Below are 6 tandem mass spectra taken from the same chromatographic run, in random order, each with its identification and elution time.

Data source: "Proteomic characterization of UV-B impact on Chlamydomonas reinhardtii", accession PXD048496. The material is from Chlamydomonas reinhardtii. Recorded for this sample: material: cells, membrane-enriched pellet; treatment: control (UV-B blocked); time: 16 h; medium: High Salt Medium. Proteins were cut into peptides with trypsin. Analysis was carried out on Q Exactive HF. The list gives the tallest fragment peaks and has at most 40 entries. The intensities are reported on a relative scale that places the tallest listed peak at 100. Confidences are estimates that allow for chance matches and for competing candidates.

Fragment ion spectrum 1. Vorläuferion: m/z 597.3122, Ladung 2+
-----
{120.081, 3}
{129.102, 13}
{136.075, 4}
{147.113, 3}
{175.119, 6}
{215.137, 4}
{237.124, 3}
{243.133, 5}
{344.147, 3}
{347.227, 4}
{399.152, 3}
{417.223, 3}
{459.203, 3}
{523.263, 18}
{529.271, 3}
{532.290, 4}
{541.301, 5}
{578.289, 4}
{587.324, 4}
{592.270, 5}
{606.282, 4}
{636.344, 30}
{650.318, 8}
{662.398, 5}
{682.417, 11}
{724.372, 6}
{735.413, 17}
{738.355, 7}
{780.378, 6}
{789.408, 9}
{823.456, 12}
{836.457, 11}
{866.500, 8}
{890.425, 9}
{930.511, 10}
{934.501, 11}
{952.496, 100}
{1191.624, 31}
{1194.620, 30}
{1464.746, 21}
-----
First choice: LEDTVLGQYR, firm
Explained peaks:
y1 175.12
y4 523.26
y5 636.34
y6 735.41
y7 836.46
b2 243.13
b4 459.20
a2 215.14
imm Y 136.08
RT: 25.5 min

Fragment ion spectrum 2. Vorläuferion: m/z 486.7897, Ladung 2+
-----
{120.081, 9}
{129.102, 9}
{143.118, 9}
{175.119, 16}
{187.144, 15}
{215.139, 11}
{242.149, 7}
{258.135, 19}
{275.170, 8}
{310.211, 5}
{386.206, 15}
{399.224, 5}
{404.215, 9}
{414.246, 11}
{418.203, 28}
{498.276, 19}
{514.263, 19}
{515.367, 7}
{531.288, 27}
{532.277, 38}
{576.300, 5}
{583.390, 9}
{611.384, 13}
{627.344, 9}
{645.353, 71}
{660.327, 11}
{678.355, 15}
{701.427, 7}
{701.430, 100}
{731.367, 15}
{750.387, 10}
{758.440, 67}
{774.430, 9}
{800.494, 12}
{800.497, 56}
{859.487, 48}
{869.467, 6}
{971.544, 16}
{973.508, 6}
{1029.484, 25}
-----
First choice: LTIIQEQK, firm
Explained peaks:
y2 275.17
y3 404.22
y4 532.28
y5 645.35
y6 758.44
y7 859.49
b2 215.14
y1-H2O 129.10
y3-H2O 386.21
y4-H2O 514.26
y5-H2O 627.34
b3-H2O 310.21
a2 187.14
RT: 16.1 min

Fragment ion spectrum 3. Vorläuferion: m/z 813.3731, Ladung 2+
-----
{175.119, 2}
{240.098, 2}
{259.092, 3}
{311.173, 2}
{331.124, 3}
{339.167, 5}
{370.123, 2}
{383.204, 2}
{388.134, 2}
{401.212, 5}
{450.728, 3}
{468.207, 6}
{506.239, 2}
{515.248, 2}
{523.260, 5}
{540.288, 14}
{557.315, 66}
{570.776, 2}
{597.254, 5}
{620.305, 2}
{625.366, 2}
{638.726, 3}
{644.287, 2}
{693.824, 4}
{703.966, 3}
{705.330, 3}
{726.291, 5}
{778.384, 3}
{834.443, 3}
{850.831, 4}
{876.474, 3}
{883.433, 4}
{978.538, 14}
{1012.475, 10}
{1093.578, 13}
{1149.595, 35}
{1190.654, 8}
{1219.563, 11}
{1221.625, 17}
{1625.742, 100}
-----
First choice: (-17.03)-QQVEEEVEDPRER, good
Explained peaks:
y1 175.12
y4 557.32
y7++ 450.73
y8++ 515.25
y10++ 644.29
y11++ 693.82
b2 240.10
b3 339.17
b4 468.21
b5 597.25
b6 726.29
y4-NH3 540.29
y7-NH3 883.43
y8-NH3 1012.48
y8-H2O++ 506.24
y9-H2O++ 570.78
a3 311.17
prec 1625.74
internal EEE-H2O 370.12
internal PRE 383.20
internal EEE 388.13
RT: 15.7 min

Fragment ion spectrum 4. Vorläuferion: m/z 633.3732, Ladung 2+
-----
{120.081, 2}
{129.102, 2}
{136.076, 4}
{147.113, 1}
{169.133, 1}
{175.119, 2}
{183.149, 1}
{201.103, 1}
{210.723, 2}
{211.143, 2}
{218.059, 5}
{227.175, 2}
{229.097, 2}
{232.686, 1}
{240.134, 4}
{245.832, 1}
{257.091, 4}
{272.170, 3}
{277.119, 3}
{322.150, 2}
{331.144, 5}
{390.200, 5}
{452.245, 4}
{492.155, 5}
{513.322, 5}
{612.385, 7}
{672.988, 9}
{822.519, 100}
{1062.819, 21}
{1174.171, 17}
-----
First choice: GC(+57.02)LLPLVAPLGR, firm
Explained peaks:
y1 175.12
y6 612.39
y8 822.52
b2 218.06
b3 331.14
internal LP-CO 183.15
internal LP 211.14
internal LL 227.18
RT: 73.1 min

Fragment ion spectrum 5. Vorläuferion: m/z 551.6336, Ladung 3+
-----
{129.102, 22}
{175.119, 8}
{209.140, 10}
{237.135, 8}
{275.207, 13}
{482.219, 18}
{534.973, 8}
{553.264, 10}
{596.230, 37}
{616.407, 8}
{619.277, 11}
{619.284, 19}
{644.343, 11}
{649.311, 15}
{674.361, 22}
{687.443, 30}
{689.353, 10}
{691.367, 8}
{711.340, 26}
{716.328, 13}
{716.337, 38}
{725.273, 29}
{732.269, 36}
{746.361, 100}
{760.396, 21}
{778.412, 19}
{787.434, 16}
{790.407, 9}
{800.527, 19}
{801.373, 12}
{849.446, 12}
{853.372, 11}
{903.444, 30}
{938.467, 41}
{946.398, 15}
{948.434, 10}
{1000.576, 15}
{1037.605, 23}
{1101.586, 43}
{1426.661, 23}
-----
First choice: HVDEDEKLALLDKK, firm
Explained peaks:
y2 275.21
y5 616.41
y6 687.44
y7 800.53
b2 237.14
b5 596.23
b6 725.27
b7 853.37
y1-H2O 129.10
b8-H2O 948.43
a2 209.14
Probably mixed in: NLIDRPNDPHC(+57.02)FR (3+), giving y1 175.12, y3 482.22, y4 619.28, y5 716.33, b8 938.47, y11 1426.66
RT: 14.2 min

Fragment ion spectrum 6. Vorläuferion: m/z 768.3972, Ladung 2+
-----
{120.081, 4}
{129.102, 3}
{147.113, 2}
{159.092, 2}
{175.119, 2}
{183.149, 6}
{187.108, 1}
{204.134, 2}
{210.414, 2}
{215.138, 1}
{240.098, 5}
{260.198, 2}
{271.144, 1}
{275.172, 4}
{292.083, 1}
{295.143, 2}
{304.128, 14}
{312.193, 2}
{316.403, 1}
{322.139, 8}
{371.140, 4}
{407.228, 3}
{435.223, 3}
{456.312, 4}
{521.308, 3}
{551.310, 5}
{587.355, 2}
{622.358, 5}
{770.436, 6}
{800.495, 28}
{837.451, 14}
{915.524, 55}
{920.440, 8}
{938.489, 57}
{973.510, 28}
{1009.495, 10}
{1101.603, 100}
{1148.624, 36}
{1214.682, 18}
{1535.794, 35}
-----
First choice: QQMPITSQTFVAGK, firm
Explained peaks:
y1 147.11
y2 204.13
y3 275.17
y5 521.31
y6 622.36
y8 837.45
y9 938.49
y11 1148.62
y1-H2O 129.10
y2-NH3 187.11
b2-NH3 240.10
b3-NH3 371.14
prec 1535.79
internal PIT 312.19
imm F 120.08
RT: 48.9 min